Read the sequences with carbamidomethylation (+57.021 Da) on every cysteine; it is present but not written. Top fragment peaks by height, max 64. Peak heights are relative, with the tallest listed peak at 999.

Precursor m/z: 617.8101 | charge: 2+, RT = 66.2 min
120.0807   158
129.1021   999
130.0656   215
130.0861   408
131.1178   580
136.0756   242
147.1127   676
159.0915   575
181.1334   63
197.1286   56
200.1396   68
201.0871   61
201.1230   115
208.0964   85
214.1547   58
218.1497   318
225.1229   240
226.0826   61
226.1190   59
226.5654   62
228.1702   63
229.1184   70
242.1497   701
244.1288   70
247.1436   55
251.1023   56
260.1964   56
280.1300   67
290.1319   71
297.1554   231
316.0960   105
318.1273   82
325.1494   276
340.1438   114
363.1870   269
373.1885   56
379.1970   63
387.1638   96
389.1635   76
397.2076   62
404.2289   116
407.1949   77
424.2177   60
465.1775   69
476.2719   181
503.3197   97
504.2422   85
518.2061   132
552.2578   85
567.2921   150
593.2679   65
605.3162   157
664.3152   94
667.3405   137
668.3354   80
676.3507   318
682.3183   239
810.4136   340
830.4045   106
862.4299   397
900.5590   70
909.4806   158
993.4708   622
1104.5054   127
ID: LQMWAEISEK [0.99]
Modifications: none
Calculated mass: 1233.6064 Da
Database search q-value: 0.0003
From protein: Indolepyruvate oxidoreductase subunit IorA (Ferpe_0303, H9UAA1)
Position in protein: 227-236
Species: Fervidobacterium pennivorans
Fragment ions: 129.1021 = y(1)-H2O; 130.0861 = y(1)-NH3; 147.1127 = y(1); 159.0915 = immonium W; 201.0871 = internal AE; 201.1230 = internal IS; 214.1547 = a(2); 225.1229 = b(2)-NH3; 242.1497 = b(2); 290.1319 = internal MW-CO; 318.1273 = internal MW; 363.1870 = y(3); 373.1885 = b(3); 387.1638 = internal WAE; 389.1635 = internal MWA; 476.2719 = y(4); 518.2061 = internal MWAE; 552.2578 = y(9)-H2O++; 605.3162 = y(5); 676.3507 = y(6); 862.4299 = y(7); 993.4708 = y(8); 1104.5054 = y(9)-NH3

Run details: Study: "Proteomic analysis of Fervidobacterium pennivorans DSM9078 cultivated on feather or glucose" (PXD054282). Organism of origin: Fervidobacterium pennivorans DSM 9078. Proteins were extracted by bead-beating, briefly run into SDS-PAGE as a single band, alkylated and digested with trypsin. Peptides were analysed on an Orbitrap Exploris 480 in data-dependent mode and quantified by spectral counting. Sample conditions: strain: DSM 9078; genome: CP003260. Protein digestion was performed with trypsin. The instrument used was Orbitrap Exploris 480.